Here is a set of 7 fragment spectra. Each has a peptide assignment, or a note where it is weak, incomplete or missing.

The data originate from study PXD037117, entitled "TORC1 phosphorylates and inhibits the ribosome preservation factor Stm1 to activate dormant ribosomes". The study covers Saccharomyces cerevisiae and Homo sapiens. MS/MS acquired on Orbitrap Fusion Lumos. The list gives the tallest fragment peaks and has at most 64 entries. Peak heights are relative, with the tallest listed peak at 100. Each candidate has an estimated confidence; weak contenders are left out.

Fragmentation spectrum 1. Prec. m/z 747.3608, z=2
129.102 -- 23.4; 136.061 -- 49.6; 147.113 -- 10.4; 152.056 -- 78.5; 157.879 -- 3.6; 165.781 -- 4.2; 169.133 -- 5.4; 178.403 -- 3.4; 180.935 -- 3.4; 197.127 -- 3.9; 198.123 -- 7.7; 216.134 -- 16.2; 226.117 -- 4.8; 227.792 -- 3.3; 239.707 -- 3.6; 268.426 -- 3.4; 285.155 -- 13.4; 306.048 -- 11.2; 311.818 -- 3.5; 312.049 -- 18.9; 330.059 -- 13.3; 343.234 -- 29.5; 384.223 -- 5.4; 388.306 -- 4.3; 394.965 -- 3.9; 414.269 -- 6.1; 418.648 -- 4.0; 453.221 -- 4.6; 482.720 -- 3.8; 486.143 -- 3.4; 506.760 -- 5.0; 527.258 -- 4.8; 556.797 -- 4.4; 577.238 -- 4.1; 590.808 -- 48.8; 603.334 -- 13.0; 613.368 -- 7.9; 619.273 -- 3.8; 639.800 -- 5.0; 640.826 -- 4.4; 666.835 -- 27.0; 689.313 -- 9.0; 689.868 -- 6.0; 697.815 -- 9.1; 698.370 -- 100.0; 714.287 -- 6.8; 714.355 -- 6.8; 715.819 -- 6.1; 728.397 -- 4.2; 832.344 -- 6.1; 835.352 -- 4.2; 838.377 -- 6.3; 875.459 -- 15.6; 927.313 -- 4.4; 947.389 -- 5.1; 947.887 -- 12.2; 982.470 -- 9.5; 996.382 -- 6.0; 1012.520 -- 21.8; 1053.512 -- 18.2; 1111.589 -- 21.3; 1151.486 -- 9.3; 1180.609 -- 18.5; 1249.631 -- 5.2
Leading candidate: SKS[Phospho]VHFDQAAPVK 0.99
Labelled peaks: 698.370 precursor-H3PO4^2, 590.808 y11-H3PO4^2, 343.234 y3, 129.102 y1-H2O, 1012.520 y9, 1111.589 y10, 1180.609 y11-H3PO4, 1053.512 b10-H3PO4, 216.134 b2, 875.459 y8, 285.155 b3-H3PO4, 147.113 y1, 982.470 b9-H3PO4, 1151.486 b10, 613.368 y6, 198.123 b2-H2O, 414.269 y4, 169.133 PV-CO internal, 384.223 b4-H3PO4, 1249.631 b12-H3PO4, 639.800 y11^2, 506.760 y9^2, 527.258 b10-H3PO4^2, 728.397 y7, 197.127 PV internal

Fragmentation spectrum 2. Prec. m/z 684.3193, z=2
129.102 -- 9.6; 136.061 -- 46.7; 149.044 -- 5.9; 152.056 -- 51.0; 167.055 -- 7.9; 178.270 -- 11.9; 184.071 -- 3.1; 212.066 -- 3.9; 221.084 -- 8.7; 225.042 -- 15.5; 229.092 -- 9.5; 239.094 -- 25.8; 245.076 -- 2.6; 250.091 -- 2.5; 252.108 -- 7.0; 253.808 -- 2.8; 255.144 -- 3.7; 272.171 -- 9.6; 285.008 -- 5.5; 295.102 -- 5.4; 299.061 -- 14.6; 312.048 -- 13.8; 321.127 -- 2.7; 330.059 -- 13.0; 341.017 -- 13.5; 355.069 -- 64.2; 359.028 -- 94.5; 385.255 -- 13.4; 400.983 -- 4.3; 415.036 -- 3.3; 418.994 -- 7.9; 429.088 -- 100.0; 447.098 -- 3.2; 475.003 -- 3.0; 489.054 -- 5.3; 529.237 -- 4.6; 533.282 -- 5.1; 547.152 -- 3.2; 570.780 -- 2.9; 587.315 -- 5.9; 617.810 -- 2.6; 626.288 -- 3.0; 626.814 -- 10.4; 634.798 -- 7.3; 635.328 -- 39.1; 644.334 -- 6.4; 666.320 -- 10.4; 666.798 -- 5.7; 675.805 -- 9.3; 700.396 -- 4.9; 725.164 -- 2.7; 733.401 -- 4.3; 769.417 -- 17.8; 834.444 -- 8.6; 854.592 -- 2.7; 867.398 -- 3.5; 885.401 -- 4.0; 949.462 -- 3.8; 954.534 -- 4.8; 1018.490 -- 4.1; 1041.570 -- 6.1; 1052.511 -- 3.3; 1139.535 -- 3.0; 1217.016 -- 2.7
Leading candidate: NNSGKS[Phospho]LSDLPR 0.99
Labelled peaks: 635.328 precursor-H3PO4^2, 769.417 y7-H3PO4, 385.255 y3, 272.171 y2, 229.092 b2, 675.805 precursor-NH3^2, 1041.570 y10-H3PO4, 587.315 y5, 700.396 y6, 954.534 y9-H3PO4, 885.401 b9-H3PO4, 212.066 b2-NH3, 255.144 y2-NH3, 867.398 y7, 1052.511 y9, 1139.535 y10

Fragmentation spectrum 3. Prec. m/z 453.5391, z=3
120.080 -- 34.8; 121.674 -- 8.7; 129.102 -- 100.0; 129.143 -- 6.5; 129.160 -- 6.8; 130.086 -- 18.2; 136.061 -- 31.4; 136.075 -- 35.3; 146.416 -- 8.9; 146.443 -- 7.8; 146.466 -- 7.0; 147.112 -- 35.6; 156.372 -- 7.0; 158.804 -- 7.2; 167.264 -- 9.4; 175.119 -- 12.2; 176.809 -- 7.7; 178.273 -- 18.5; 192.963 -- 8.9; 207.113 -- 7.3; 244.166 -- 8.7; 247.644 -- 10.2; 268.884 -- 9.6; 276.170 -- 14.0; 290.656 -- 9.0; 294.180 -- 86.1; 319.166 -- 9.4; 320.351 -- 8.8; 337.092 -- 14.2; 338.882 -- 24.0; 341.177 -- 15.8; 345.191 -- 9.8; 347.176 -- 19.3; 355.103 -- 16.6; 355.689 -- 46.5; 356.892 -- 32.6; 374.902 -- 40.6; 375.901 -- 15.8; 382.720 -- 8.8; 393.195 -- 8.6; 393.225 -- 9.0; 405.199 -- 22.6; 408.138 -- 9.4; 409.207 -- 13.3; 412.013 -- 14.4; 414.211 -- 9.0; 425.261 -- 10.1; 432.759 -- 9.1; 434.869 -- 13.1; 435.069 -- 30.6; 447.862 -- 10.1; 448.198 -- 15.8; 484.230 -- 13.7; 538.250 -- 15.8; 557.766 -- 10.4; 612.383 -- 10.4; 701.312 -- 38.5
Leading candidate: KS[Phospho]SFKYEDFK 0.65; alternatively KSS[Phospho]FKYEDFK 0.30
The site of the modification is ambiguous.
Labelled peaks, assuming the first: 129.102 y1-H2O, 294.180 y2, 701.312 y5, 147.112 y1, 136.075 imm(Y), 120.080 imm(F), 130.086 y1-NH3, 448.198 precursor-NH3^3 iso1, 538.250 y4, 276.170 y2-H2O, 484.230 b8-H3PO4^2, 409.207 y3, 557.766 b9-H3PO4^2, 447.862 precursor-NH3^3, 408.138 YED internal

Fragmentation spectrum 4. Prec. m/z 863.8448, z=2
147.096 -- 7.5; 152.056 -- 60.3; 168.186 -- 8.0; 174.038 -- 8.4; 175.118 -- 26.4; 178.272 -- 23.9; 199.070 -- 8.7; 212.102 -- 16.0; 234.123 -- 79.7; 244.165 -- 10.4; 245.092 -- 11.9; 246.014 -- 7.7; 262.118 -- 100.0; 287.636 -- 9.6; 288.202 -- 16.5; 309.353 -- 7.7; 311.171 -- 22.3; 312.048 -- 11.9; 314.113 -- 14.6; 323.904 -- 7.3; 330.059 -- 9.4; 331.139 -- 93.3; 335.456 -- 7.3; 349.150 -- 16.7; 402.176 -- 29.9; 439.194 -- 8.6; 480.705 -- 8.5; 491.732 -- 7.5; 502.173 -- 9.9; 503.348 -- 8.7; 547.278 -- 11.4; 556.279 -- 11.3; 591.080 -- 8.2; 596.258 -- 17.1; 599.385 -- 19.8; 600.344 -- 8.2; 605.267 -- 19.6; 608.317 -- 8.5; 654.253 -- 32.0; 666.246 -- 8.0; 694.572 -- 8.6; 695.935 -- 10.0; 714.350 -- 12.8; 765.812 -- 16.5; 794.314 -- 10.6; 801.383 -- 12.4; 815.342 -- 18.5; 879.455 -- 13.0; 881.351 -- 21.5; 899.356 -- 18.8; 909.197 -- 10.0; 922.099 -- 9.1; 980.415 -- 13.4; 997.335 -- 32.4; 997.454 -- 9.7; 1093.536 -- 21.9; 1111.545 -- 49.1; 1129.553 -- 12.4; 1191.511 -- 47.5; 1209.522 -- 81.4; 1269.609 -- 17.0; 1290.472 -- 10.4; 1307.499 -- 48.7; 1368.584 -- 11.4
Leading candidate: unidentified

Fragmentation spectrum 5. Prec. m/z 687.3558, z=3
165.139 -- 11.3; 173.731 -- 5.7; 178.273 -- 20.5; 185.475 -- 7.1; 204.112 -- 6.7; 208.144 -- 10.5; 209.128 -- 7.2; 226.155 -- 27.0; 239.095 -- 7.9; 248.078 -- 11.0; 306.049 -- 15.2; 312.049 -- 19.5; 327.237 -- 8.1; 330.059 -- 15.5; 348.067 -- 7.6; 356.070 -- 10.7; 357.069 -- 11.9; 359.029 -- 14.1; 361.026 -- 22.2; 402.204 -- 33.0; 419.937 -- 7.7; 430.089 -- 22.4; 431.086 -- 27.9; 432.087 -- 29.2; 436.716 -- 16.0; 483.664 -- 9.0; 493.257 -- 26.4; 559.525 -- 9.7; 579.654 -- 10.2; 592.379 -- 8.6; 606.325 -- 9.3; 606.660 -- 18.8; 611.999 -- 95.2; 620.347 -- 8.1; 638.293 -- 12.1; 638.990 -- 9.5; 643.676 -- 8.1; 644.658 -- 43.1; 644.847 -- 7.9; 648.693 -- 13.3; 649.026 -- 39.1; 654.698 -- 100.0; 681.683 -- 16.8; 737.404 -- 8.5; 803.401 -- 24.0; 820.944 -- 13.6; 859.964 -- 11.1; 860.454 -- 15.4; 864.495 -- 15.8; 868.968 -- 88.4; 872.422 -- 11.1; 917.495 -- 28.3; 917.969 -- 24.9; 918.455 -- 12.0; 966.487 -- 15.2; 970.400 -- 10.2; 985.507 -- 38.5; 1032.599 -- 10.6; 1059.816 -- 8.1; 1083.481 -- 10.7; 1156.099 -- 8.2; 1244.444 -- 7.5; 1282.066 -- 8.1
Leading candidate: no reliable match

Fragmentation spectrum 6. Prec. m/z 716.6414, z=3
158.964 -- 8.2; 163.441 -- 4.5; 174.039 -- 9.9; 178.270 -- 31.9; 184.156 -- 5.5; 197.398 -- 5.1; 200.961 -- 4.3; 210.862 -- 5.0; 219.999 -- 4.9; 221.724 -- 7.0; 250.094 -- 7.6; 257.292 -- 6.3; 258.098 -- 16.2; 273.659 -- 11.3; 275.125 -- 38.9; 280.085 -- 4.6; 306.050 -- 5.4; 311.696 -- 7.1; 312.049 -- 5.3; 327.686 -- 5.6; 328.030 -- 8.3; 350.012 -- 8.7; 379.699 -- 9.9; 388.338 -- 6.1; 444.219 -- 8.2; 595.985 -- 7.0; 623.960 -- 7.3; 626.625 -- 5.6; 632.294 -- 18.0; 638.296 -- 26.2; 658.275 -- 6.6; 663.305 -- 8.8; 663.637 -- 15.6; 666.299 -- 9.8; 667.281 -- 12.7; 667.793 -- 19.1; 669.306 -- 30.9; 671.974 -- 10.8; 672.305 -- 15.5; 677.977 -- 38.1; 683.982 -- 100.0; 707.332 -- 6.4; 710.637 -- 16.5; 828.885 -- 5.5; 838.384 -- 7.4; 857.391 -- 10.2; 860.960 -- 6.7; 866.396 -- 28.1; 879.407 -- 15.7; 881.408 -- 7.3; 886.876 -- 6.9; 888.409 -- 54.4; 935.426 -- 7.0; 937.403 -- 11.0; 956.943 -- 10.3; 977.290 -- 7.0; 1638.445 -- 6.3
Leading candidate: no reliable match

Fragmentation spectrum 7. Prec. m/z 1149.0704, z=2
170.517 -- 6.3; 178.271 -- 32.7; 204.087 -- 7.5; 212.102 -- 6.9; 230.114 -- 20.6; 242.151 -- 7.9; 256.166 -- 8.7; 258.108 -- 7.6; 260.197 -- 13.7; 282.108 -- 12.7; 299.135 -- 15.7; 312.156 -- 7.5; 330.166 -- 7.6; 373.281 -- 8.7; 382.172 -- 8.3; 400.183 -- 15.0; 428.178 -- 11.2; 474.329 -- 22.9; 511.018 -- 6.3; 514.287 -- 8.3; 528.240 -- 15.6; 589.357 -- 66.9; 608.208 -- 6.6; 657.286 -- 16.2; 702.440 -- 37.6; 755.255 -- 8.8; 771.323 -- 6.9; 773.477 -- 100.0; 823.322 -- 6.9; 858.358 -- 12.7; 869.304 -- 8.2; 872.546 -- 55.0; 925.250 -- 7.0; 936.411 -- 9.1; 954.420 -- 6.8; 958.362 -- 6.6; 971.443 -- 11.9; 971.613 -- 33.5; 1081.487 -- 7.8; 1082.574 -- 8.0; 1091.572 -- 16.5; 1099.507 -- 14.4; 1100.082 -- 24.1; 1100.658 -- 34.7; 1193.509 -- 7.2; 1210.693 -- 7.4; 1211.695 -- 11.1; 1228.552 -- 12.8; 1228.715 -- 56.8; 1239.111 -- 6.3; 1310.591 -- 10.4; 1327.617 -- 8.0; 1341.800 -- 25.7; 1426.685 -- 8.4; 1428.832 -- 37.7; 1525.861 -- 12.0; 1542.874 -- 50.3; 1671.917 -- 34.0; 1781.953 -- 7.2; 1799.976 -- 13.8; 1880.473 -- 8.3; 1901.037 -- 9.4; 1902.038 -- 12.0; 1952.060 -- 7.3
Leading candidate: TQS[Phospho]TQENSLQEVVAIDTLLK 0.80; alternatively T[Phospho]QSTQENSLQEVVAIDTLLK 0.15
The site of the modification is ambiguous.
Labelled peaks, assuming the first: 773.477 y7, 589.357 y5, 1228.715 y11, 872.546 y8, 1542.874 y14, 1428.832 y13, 702.440 y6, 1100.658 y10, 1671.917 y15, 971.613 y9, 1341.800 y12, 1100.082 precursor-H3PO4^2, 474.329 y4, 230.114 b2, 657.286 b6-H3PO4, 299.135 b3-H3PO4, 528.240 b5-H3PO4, 400.183 b4-H3PO4, 1099.507 b10-H3PO4, 1799.976 y16, 260.197 y2, 1228.552 b11-H3PO4, 858.358 b8-H3PO4, 1902.038 y17 iso1, 1525.861 y14-NH3, 971.443 b9-H3PO4, 1211.695 y11-NH3, 1901.037 y17, 755.255 b6, 373.281 y3, 1426.685 b13-H3PO4, 869.304 b7, 1327.617 b12-H3PO4, 242.151 LQ internal, 258.108 QE internal, 330.166 IDT internal, 312.156 IDT-H2O internal, 1781.953 y16-H2O, 212.102 b2-H2O, 771.323 b7-H3PO4, 608.208 b5-H2O